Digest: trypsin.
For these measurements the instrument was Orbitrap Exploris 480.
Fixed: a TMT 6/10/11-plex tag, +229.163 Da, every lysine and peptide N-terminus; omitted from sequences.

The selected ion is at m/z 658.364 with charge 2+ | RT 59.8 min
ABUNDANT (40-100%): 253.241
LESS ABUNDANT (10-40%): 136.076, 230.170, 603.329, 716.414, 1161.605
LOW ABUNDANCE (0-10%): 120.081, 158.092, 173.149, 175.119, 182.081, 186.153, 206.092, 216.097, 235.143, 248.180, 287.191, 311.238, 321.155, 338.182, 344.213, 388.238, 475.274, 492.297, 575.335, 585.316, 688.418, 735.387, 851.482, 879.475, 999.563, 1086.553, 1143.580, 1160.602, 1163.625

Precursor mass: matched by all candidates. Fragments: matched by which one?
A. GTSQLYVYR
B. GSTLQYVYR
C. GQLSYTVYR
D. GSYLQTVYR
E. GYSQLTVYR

A - GTSQLYVYR. Counting the matched b and y ions gives 8 for A, 6 for B, 4 for C, 4 for D and 4 for E.

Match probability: 0.99
Peak annotations:
ion	m/z
immonium Y	136.076
y1-NH3	158.092
y1	175.119
whole tag	230.170
b1	287.191
y2-NH3	321.155
y2	338.182
b2	388.238
b3	475.274
a4	575.335
b4-H2O	585.316
b4	603.329
a5	688.418
b5	716.414
a6	851.482
b6	879.475